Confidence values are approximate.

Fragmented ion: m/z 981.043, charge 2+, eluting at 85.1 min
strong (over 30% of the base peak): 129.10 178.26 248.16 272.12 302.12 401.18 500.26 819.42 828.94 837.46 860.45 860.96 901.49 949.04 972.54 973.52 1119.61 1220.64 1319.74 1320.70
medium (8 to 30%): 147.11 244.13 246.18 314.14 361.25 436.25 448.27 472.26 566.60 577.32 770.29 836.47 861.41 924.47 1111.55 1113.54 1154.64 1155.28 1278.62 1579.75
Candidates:
1) IKPGM(ox)VVTFAPAGVTTEVK (0.98)
Chemical formula: C89H149N21O26S
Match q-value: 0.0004
Observed mass: 1960.071 Da
Order taken from the database: I1-K2, P3-V6, P11-V14, T15-E17
Ions assigned: 147.11 = y1; 246.18 = y2; 577.32 = y5; 901.49 = y9; 972.54 = y10; 1119.61 = y11; 1220.64 = y12; 1319.74 = y13; 860.45 = y17++; 129.10 = y1-H2O; 949.04 = parent-CH4SO++; 302.12 = PGM(ox) internal; 401.18 = PGM(ox)V internal; 500.26 = PGM(ox)VV internal; 860.96 = y17++ iso1

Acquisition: Experimental condition: organism: Saccharomyces cerevisiae. The sample was digested using trypsin. The technique used to fragment the peptides was HCD.